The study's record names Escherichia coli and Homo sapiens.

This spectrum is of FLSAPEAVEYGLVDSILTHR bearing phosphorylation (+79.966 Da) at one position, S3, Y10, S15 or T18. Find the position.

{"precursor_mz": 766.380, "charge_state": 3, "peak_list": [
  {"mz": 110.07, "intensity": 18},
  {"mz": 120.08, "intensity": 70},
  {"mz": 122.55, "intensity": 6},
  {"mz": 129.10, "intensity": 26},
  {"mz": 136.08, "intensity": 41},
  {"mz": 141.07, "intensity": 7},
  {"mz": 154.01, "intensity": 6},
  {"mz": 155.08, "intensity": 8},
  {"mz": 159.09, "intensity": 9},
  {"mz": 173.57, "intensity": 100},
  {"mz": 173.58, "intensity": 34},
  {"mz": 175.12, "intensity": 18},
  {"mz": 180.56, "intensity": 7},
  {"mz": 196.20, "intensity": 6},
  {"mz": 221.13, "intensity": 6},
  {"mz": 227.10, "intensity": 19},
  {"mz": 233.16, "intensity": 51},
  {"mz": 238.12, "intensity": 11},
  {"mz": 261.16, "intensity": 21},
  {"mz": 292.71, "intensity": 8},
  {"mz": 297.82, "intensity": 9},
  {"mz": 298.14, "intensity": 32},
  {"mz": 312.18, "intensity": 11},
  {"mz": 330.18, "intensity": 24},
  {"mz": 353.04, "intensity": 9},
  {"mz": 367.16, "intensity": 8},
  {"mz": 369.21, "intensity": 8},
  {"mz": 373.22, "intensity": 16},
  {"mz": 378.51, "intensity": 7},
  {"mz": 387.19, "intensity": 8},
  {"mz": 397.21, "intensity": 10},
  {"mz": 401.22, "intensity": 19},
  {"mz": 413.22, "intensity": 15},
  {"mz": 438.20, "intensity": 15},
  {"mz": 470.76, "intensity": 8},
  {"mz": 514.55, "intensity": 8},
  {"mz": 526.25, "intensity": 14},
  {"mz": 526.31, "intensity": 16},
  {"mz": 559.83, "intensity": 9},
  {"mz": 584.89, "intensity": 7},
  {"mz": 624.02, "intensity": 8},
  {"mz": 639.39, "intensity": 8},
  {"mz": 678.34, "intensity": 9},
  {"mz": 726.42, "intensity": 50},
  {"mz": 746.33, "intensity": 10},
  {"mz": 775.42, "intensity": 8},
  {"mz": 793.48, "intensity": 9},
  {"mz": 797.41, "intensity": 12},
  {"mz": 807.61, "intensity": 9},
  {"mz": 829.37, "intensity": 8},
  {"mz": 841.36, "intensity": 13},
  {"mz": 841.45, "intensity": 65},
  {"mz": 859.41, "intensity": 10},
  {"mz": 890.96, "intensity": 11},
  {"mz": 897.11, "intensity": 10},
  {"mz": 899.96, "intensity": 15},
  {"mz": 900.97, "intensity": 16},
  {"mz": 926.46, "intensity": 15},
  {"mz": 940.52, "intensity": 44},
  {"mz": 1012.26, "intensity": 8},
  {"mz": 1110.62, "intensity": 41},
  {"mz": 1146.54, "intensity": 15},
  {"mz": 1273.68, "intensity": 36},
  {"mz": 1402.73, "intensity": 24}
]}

For y16²⁺ at 899.96, y11 at 1273.68 and y12 at 1402.73, S3 gives a match and placement on Y10 gives none. Compatible with y6 at 726.42, y7 at 841.45 and y8 at 940.52: S3. Not compatible: S15. With the modification on S3 there is a fit to y6 at 726.42, y7 at 841.45 and y8 at 940.52; with it on T18 there is not. FLS(ph)APEAVEYGLVDSILTHR, with S3 as the site.

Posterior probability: 99%
Fragment matches: 175.12 -> y1, 312.18 -> y2, 413.22 -> y3, 526.31 -> y4, 639.39 -> y5, 726.42 -> y6, 841.45 -> y7, 940.52 -> y8, 470.76 -> y8²⁺, 1110.62 -> y10, 1273.68 -> y11, 1402.73 -> y12, 899.96 -> y16²⁺, 261.16 -> b2, 890.96 -> y16-H2O²⁺, 330.18 -> b3-H3PO4, 401.22 -> b4-H3PO4, 797.41 -> b8-H3PO4, 926.46 -> b9-H3PO4, 1146.54 -> b11-H3PO4, 233.16 -> a2, 227.10 -> int. PE, 298.14 -> int. APE, 397.21 -> int. PEAV, 526.25 -> int. PEAVE, 110.07 -> immonium H, 120.08 -> immonium F, 136.08 -> immonium Y